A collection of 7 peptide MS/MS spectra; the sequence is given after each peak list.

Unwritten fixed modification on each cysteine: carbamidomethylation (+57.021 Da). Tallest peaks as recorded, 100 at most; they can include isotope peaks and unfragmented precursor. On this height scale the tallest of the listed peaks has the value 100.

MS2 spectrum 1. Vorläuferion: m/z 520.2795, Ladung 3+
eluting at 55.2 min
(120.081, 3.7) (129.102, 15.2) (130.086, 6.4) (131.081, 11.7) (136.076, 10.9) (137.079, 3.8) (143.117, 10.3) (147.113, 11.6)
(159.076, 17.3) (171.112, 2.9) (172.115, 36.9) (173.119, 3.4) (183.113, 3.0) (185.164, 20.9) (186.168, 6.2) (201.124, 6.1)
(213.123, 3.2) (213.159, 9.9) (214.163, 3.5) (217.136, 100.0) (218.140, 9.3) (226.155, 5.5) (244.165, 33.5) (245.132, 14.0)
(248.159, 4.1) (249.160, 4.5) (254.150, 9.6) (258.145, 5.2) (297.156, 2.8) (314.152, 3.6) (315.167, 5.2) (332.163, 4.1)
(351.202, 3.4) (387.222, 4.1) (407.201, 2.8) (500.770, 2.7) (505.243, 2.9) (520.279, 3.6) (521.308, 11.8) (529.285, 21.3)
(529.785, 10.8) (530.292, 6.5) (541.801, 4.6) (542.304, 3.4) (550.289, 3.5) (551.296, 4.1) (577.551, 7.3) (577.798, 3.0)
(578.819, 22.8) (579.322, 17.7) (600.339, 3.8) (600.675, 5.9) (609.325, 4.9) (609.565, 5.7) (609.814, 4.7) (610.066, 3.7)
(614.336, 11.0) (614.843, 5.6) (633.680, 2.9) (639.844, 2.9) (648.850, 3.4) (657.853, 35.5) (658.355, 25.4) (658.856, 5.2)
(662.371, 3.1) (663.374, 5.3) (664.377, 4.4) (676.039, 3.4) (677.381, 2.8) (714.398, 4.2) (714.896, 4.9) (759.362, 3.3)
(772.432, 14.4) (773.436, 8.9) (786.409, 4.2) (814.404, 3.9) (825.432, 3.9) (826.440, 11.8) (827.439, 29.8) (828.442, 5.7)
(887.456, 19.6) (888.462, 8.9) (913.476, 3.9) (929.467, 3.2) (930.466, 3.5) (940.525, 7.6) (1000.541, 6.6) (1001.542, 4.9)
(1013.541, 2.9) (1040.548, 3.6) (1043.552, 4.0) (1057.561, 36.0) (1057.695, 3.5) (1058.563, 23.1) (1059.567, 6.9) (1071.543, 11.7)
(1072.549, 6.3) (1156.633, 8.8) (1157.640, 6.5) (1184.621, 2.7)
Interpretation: MLSAVGLDSRPSTPK [0.99]
Formula: C66H115N19O22S
Mass error: -1.2 ppm
Neutral mass: 1557.817 Da
Peaks accounted for:
* 129.102 = y1-H2O
* 130.086 = y1-NH3
* 131.081 = int(SA-CO)
* 143.117 = int(AV-CO)
* 147.113 = y1
* 159.076 = int(SA)
* 171.112 = int(AV)
* 183.113 = int(LS-H2O)
* 201.124 = int(LS)
* 217.136 = a2
* 218.140 = a2+i
* 226.155 = y2-H2O
* 244.165 = y2
* 245.132 = b2
* 258.145 = int(SAV)
* 314.152 = b3-H2O
* 315.167 = int(SAVG)
* 332.163 = b3
* 500.770 = y9(2+)
* 520.279 = precursor(3+)
* 529.285 = y10(2+)
* 529.785 = y10(2+)+i
* 530.292 = y10(2+)+2i
* 578.819 = y11(2+)
* 579.322 = y11(2+)+i
* 614.336 = y12(2+)
* 614.843 = y12(2+)+i
* 648.850 = y13-H2O(2+)
* 657.853 = y13(2+)
* 658.355 = y13(2+)+i
* 658.856 = y13(2+)+2i
* 714.398 = y14(2+)
* 714.896 = y14(2+)+i
* 772.432 = y7
* 773.436 = y7+i
* 887.456 = y8
* 888.462 = y8+i
* 1000.541 = y9
* 1001.542 = y9+i
* 1057.561 = y10
* 1058.563 = y10+i
* 1059.567 = y10+2i
* 1156.633 = y11
* 1157.640 = y11+i

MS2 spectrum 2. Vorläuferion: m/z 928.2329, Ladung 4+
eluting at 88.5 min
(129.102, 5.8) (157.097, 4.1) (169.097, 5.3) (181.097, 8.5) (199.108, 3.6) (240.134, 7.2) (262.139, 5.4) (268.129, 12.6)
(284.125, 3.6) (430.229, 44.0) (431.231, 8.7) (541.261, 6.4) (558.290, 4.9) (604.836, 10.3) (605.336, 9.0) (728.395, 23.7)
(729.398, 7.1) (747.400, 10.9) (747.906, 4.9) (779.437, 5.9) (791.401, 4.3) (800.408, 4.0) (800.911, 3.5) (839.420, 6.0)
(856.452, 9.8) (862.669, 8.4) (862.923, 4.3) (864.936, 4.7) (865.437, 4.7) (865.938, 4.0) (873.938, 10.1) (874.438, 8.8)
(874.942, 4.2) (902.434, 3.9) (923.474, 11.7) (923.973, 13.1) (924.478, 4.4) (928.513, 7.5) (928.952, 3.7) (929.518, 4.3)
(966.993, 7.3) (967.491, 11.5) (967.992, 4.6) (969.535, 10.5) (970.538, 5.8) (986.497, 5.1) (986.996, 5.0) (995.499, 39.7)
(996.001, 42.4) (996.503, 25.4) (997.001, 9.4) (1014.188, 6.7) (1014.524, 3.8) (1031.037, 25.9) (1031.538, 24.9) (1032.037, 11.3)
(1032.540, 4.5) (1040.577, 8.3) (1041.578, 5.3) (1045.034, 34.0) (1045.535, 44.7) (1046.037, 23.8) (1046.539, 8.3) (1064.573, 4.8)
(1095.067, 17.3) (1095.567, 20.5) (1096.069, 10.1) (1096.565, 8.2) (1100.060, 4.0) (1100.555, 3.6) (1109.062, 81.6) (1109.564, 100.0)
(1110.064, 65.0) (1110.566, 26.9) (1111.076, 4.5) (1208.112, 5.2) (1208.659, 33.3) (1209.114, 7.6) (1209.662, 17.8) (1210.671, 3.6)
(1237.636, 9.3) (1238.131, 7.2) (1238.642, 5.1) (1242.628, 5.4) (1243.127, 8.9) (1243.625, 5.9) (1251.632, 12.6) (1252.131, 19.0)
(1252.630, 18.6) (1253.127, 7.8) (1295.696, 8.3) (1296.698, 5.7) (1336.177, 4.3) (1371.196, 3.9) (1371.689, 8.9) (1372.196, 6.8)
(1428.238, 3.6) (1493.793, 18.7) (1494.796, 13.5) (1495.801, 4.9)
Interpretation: EGSVGLRLCGGNRSGVFVSGVQPTSPAALQGLQPADK [0.95]
Formula: C158H261N49O52S
Mass error: +0.5 ppm
Neutral mass: 3708.902 Da
Peaks accounted for:
* 129.102 = y1-H2O
* 157.097 = int(VG)
* 169.097 = int(PA)
* 181.097 = int(PT-H2O)
* 199.108 = int(PT)
* 240.134 = int(PAA)
* 262.139 = y2
* 284.125 = int(PAD)
* 430.229 = y4
* 431.231 = y4+i
* 541.261 = y5-NH3
* 558.290 = y5
* 604.836 = y12(2+)
* 605.336 = y12(2+)+i
* 728.395 = y7
* 729.398 = y7+i
* 747.400 = y15(2+)
* 747.906 = y15(2+)+i
* 791.401 = b16-H2O(2+)
* 800.408 = b16(2+)
* 800.911 = b16(2+)+i
* 839.420 = y8-NH3
* 856.452 = y8
* 864.936 = b17-H2O(2+)
* 865.437 = b17-H2O(2+)+i
* 865.938 = b17-H2O(2+)+2i
* 873.938 = b17(2+)
* 874.438 = b17(2+)+i
* 874.942 = b17(2+)+2i
* 923.474 = b18(2+)
* 923.973 = b18(2+)+i
* 924.478 = b18(2+)+2i
* 966.993 = b19(2+)
* 967.491 = b19(2+)+i
* 967.992 = b19(2+)+2i
* 969.535 = y9
* 970.538 = y9+i
* 986.497 = b20-H2O(2+)
* 986.996 = b20-H2O(2+)+i
* 995.499 = b20(2+)
* 996.001 = b20(2+)+i
* 996.503 = b20(2+)+2i
* 997.001 = b20(2+)+3i
* 1040.577 = y10
* 1041.578 = y10+i
* 1045.034 = b21(2+)
* 1045.535 = b21(2+)+i
* 1046.037 = b21(2+)+2i
* 1046.539 = b21(2+)+3i
* 1100.060 = b22-H2O(2+)
* 1100.555 = b22-H2O(2+)+i
* 1109.062 = b22(2+)
* 1109.564 = b22(2+)+i
* 1110.064 = b22(2+)+2i
* 1110.566 = b22(2+)+3i
* 1208.112 = b24(2+)
* 1208.659 = y12
* 1209.662 = y12+i
* 1210.671 = y12+2i
* 1242.628 = b25-H2O(2+)
* 1243.127 = b25-H2O(2+)+i
* 1243.625 = b25-H2O(2+)+2i
* 1251.632 = b25(2+)
* 1252.131 = b25(2+)+i
* 1252.630 = b25(2+)+2i
* 1253.127 = b25(2+)+3i
* 1295.696 = y13
* 1296.698 = y13+i
* 1371.196 = b28(2+)
* 1371.689 = b28(2+)+i
* 1372.196 = b28(2+)+2i
* 1493.793 = y15
* 1494.796 = y15+i
* 1495.801 = y15+2i

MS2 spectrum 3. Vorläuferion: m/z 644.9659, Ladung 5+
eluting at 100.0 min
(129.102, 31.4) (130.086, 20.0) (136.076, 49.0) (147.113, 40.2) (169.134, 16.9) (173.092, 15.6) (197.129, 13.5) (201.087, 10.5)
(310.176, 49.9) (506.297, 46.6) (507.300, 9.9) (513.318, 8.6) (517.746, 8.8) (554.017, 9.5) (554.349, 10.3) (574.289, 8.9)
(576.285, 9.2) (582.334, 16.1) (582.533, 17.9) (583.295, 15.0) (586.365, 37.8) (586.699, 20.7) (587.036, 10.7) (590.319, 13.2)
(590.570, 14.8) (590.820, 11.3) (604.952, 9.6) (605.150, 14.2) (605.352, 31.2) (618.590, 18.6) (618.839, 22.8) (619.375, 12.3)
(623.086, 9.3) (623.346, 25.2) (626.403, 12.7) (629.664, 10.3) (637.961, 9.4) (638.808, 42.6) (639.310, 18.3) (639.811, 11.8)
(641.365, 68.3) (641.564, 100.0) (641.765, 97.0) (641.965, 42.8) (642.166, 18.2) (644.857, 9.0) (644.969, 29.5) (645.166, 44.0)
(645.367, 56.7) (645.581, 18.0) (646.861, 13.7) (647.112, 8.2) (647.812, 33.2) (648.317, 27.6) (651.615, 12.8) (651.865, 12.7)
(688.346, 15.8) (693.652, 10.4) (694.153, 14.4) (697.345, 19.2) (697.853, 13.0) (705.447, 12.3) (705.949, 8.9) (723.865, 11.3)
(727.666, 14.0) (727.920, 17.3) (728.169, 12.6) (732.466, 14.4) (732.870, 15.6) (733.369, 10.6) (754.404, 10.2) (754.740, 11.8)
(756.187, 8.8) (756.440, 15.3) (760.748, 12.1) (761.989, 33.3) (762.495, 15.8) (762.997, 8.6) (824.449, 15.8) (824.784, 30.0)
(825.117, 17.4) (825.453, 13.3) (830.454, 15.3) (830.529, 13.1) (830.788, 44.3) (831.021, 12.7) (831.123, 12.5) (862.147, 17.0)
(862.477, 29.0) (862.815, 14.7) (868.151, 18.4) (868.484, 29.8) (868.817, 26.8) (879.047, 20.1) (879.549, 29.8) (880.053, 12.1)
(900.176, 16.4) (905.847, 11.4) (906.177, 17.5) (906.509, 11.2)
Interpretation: EALHERANMLEVAPHLTRPLPILLPVYK [0.99]
Formula: C148H242N40O38S
Mass error: -0.7 ppm
Neutral mass: 3219.793 Da
Peaks accounted for:
* 129.102 = y1-H2O
* 130.086 = y1-NH3
* 136.076 = imm(Y)
* 147.113 = y1
* 169.134 = int(PV-CO)
* 173.092 = a2
* 197.129 = int(PV)
* 201.087 = b2
* 310.176 = y2
* 506.297 = y4
* 507.300 = y4+i
* 517.746 = b9-H2O(2+)
* 554.017 = y14(3+)
* 554.349 = y14(3+)+i
* 574.289 = b10-H2O(2+)
* 582.334 = y25(5+)
* 582.533 = y25(5+)+i
* 583.295 = b10(2+)
* 586.365 = y15(3+)
* 586.699 = y15(3+)+i
* 587.036 = y15(3+)+2i
* 604.952 = y26(5+)
* 605.150 = y26(5+)+i
* 605.352 = int(PHLTR)
* 619.375 = y5
* 638.808 = b11-H2O(2+)
* 639.310 = b11-H2O(2+)+i
* 639.811 = b11-H2O(2+)+2i
* 641.365 = precursor-H2O(5+)
* 641.564 = precursor-NH3(5+)
* 641.765 = precursor-NH3(5+)+i
* 641.965 = precursor-NH3(5+)+2i
* 642.166 = precursor-NH3(5+)+3i
* 644.969 = precursor(5+)
* 645.166 = precursor(5+)+i
* 645.367 = precursor(5+)+2i
* 647.812 = b11(2+)
* 648.317 = b11(2+)+i
* 688.346 = b12-H2O(2+)
* 697.345 = b12(2+)
* 705.447 = y12(2+)
* 705.949 = y12(2+)+i
* 723.865 = b13-H2O(2+)
* 732.466 = y6
* 732.870 = b13(2+)
* 733.369 = b13(2+)+i
* 761.989 = y13(2+)
* 762.495 = y13(2+)+i
* 762.997 = y13(2+)+2i
* 830.454 = b22(3+)
* 830.529 = y14(2+)
* 830.788 = b22(3+)+i
* 831.123 = b22(3+)+2i
* 868.151 = b23(3+)
* 868.484 = b23(3+)+i
* 868.817 = b23(3+)+2i
* 879.047 = y15(2+)
* 879.549 = y15(2+)+i
* 880.053 = y15(2+)+2i
* 905.847 = b24(3+)
* 906.177 = b24(3+)+i
* 906.509 = b24(3+)+2i

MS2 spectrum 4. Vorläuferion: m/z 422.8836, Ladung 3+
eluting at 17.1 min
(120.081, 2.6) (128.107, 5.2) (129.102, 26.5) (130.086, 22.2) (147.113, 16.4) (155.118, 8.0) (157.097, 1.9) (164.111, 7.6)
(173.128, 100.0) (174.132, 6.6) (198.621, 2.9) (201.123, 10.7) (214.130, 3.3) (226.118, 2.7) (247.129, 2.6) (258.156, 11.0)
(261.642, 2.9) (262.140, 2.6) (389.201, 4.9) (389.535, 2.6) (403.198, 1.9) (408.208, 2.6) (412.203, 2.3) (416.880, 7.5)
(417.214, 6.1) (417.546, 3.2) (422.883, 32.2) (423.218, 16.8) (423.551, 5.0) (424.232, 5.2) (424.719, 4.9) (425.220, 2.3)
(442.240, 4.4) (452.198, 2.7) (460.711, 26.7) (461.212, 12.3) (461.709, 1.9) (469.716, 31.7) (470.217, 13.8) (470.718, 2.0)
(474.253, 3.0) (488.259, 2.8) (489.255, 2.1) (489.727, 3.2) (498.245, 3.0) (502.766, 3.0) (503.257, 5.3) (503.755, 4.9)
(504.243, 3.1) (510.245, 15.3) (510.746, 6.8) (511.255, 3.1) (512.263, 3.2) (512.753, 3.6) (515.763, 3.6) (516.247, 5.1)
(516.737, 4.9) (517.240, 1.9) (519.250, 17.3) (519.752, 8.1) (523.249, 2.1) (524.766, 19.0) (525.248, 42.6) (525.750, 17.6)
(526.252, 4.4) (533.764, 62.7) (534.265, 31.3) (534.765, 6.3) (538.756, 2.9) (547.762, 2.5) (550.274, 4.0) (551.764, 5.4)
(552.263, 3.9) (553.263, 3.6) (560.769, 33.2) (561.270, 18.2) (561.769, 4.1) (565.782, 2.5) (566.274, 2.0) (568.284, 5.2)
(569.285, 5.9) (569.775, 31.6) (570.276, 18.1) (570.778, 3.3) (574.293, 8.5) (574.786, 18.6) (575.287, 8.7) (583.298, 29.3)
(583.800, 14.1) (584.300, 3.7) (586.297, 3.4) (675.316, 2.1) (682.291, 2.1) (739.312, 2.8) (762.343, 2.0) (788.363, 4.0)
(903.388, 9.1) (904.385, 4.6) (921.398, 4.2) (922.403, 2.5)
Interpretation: TVACRRFNDK [0.99]
Formula: C52H87N19O16S
Mass error: -0.7 ppm
Neutral mass: 1265.629 Da
Peaks accounted for:
* 120.081 = imm(F)
* 129.102 = y1-H2O
* 130.086 = y1-NH3
* 147.113 = y1
* 173.128 = a2
* 174.132 = a2+i
* 201.123 = b2
* 262.140 = y2
* 389.201 = y9(3+)
* 389.535 = y9(3+)+i
* 416.880 = precursor-H2O(3+)
* 417.214 = precursor-H2O(3+)+i
* 417.546 = precursor-H2O(3+)+2i
* 422.883 = precursor(3+)
* 423.218 = precursor(3+)+i
* 423.551 = precursor(3+)+2i
* 489.727 = y7-NH3(2+)
* 498.245 = y7(2+)
* 503.257 = b8(2+)
* 503.755 = b8(2+)+i
* 523.249 = y4
* 525.248 = y8-NH3(2+)
* 525.750 = y8-NH3(2+)+i
* 526.252 = y8-NH3(2+)+2i
* 533.764 = y8(2+)
* 534.265 = y8(2+)+i
* 534.765 = y8(2+)+2i
* 551.764 = b9-H2O(2+)
* 552.263 = b9-H2O(2+)+i
* 560.769 = b9(2+)
* 561.270 = b9(2+)+i
* 561.769 = b9(2+)+2i
* 574.293 = y9-H2O(2+)
* 574.786 = y9-NH3(2+)
* 575.287 = y9-NH3(2+)+i
* 583.298 = y9(2+)
* 583.800 = y9(2+)+i
* 584.300 = y9(2+)+2i

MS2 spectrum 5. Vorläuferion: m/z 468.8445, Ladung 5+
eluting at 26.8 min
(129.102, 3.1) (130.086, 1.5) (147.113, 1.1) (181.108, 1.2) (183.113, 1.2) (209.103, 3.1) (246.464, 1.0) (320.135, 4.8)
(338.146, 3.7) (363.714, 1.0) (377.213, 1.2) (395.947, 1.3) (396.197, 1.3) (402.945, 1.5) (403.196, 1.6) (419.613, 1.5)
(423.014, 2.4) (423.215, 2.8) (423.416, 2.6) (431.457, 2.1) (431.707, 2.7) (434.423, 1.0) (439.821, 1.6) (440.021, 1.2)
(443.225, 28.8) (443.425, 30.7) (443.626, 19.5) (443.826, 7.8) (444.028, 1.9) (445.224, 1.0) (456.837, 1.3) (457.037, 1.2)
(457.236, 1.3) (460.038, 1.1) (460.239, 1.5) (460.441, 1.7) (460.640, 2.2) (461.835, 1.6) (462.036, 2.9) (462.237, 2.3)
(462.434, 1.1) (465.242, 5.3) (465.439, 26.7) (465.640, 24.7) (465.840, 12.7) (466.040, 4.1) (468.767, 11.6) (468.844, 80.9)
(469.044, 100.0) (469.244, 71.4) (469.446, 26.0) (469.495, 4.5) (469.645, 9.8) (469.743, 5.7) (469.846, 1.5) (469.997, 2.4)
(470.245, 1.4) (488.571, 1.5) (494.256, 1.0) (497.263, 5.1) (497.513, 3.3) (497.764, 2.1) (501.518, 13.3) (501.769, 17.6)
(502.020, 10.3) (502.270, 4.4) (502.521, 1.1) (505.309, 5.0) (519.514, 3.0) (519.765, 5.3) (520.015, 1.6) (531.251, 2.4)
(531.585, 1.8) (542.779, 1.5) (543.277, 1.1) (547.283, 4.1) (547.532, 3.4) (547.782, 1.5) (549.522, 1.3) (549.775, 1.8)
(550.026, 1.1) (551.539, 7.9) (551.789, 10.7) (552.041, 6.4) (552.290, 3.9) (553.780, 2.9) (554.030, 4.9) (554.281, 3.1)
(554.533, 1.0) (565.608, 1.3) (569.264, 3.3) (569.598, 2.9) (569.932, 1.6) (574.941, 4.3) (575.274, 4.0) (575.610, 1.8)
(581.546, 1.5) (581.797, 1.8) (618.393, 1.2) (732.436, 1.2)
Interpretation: HAESRRPSSWREENITRTK [0.99]
Formula: C97H158N36O32
Mass error: +0.8 ppm
Neutral mass: 2339.186 Da
Peaks accounted for:
* 129.102 = y1-H2O
* 130.086 = y1-NH3
* 147.113 = y1
* 181.108 = a2
* 209.103 = b2
* 246.464 = b6(3+)
* 320.135 = b3-H2O
* 338.146 = b3
* 465.242 = precursor-H2O(5+)
* 465.439 = precursor-NH3(5+)
* 465.640 = precursor-NH3(5+)+i
* 465.840 = precursor-NH3(5+)+2i
* 466.040 = precursor-NH3(5+)+3i
* 468.844 = precursor(5+)
* 469.044 = precursor(5+)+i
* 469.244 = precursor(5+)+2i
* 469.446 = precursor(5+)+3i
* 505.309 = y4
* 574.941 = b14(3+)
* 575.274 = b14(3+)+i
* 575.610 = b14(3+)+2i
* 618.393 = y5
* 732.436 = y6

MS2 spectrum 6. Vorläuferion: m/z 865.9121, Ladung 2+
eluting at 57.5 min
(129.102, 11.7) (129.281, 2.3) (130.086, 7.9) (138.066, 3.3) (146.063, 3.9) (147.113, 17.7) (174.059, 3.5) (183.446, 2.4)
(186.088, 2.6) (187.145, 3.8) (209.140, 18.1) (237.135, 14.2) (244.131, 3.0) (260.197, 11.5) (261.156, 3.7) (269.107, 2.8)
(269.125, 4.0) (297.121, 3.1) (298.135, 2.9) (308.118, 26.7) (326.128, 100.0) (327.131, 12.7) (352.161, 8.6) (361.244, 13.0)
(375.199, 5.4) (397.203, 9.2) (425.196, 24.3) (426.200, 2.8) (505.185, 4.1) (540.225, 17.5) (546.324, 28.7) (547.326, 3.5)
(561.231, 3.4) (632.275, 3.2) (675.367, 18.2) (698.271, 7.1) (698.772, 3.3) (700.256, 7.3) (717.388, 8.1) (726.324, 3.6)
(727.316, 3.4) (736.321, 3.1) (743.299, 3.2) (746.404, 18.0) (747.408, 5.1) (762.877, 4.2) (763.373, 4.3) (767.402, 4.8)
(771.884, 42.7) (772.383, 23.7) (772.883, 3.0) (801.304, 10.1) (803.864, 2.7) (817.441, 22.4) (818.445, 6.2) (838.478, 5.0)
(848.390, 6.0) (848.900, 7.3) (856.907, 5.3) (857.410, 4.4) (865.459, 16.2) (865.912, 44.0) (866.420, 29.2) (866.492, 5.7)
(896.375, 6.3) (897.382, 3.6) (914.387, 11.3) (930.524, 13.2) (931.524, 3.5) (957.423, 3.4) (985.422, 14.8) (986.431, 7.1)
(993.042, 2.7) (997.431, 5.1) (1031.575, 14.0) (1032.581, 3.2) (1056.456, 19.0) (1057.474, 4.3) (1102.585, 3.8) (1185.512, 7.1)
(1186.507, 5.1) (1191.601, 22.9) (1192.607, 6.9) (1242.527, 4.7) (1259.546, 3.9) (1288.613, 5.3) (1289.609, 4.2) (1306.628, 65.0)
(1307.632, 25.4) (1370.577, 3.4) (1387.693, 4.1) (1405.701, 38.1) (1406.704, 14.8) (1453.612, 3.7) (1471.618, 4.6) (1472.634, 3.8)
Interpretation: GMHVDCTLAAEGQTLK [0.99]
Formula: C71H119N21O25S2
Mass error: -1.8 ppm
Neutral mass: 1729.810 Da
Peaks accounted for:
* 129.102 = y1-H2O
* 130.086 = y1-NH3
* 147.113 = y1
* 186.088 = int(GQ)
* 209.140 = int(HV-CO)
* 237.135 = int(HV)
* 260.197 = y2
* 269.107 = int(MH)
* 298.135 = a3
* 308.118 = b3-H2O
* 326.128 = b3
* 327.131 = b3+i
* 352.161 = int(HVD)
* 361.244 = y3
* 397.203 = a4
* 425.196 = b4
* 426.200 = b4+i
* 540.225 = b5
* 546.324 = y5
* 547.326 = y5+i
* 675.367 = y6
* 700.256 = b6
* 727.316 = b14-H2O(2+)
* 736.321 = b14(2+)
* 746.404 = y7
* 747.408 = y7+i
* 762.877 = y14-H2O(2+)
* 763.373 = y14-NH3(2+)
* 771.884 = y14(2+)
* 772.383 = y14(2+)+i
* 772.883 = y14(2+)+2i
* 801.304 = b7
* 817.441 = y8
* 818.445 = y8+i
* 856.907 = precursor-H2O(2+)
* 857.410 = precursor-H2O(2+)+i
* 865.912 = precursor(2+)
* 866.420 = precursor(2+)+i
* 896.375 = b8-H2O
* 897.382 = b8-H2O+i
* 914.387 = b8
* 930.524 = y9
* 931.524 = y9+i
* 957.423 = a9
* 985.422 = b9
* 986.431 = b9+i
* 1031.575 = y10
* 1032.581 = y10+i
* 1056.456 = b10
* 1185.512 = b11
* 1186.507 = b11+i
* 1191.601 = y11
* 1192.607 = y11+i
* 1242.527 = b12
* 1288.613 = y12-H2O
* 1289.609 = y12-H2O+i
* 1306.628 = y12
* 1307.632 = y12+i
* 1370.577 = b13
* 1387.693 = y13-H2O
* 1405.701 = y13
* 1406.704 = y13+i
* 1453.612 = b14-H2O
* 1471.618 = b14
* 1472.634 = b14+i

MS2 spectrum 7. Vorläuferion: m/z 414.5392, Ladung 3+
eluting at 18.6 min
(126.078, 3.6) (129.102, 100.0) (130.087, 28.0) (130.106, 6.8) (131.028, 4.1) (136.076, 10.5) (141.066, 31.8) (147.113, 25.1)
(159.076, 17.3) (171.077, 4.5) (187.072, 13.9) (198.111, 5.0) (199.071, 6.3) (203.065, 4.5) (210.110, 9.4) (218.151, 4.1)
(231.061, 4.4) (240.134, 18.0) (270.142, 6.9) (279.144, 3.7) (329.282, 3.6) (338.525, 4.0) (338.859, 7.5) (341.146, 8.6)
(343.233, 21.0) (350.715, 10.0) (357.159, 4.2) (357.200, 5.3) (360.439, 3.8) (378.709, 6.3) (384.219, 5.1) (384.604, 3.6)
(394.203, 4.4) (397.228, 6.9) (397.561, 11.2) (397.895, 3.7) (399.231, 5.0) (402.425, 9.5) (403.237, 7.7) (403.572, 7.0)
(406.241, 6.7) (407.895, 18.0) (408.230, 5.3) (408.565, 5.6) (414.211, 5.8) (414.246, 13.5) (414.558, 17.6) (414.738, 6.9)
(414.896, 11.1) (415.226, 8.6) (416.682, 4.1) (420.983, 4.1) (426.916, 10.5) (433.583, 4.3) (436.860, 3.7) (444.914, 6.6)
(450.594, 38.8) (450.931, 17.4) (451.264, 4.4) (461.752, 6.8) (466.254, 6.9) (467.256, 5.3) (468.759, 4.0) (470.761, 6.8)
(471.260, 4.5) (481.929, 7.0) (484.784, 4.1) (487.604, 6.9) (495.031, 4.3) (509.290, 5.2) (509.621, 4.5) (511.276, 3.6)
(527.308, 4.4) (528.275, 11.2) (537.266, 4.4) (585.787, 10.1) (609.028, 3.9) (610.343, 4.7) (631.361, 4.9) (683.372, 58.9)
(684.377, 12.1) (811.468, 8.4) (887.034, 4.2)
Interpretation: ADDEKPNEPVK [0.99]
Formula: C52H84N14O21
Mass error: +1.8 ppm
Neutral mass: 1240.596 Da
Peaks accounted for:
* 129.102 = y1-H2O
* 130.087 = y1-NH3
* 130.106 = y1-H2O+i
* 147.113 = y1
* 159.076 = a2
* 187.072 = b2
* 341.146 = int(PNE)
* 343.233 = y3
* 397.228 = y7-H2O(2+)
* 406.241 = y7(2+)
* 461.752 = y8-H2O(2+)
* 470.761 = y8(2+)
* 471.260 = y8(2+)+i
* 528.275 = y9(2+)
* 537.266 = int(PNEPV)
* 585.787 = y10(2+)
* 683.372 = y6
* 684.377 = y6+i
* 811.468 = y7

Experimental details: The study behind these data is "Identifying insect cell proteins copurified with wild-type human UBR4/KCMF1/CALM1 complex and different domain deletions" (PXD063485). Biological source: Trichoplusia ni. The protease here was trypsin. Instrument = Orbitrap Exploris 480; fragmentation = HCD.